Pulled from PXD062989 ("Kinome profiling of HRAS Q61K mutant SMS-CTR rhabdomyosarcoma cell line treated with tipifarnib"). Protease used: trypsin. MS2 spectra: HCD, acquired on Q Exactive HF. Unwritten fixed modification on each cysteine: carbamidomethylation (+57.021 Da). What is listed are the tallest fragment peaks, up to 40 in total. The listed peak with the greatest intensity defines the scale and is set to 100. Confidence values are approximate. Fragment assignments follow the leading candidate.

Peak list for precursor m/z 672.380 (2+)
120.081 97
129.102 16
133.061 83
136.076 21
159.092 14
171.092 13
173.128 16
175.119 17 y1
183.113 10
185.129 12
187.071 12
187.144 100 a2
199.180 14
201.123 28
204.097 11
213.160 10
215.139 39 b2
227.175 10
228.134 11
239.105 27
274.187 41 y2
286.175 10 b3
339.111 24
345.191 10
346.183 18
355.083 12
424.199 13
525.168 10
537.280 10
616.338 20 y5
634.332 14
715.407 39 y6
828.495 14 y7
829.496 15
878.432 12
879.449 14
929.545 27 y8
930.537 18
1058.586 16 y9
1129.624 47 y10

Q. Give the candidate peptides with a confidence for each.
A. TLAETLVNLDVR
Confidence: 99%

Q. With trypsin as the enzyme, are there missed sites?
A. Missed cleavages: none.

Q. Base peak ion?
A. The peak at m/z 187.144 is assigned to a2, which represents the first 2 residues (TL), charge 1+, minus CO.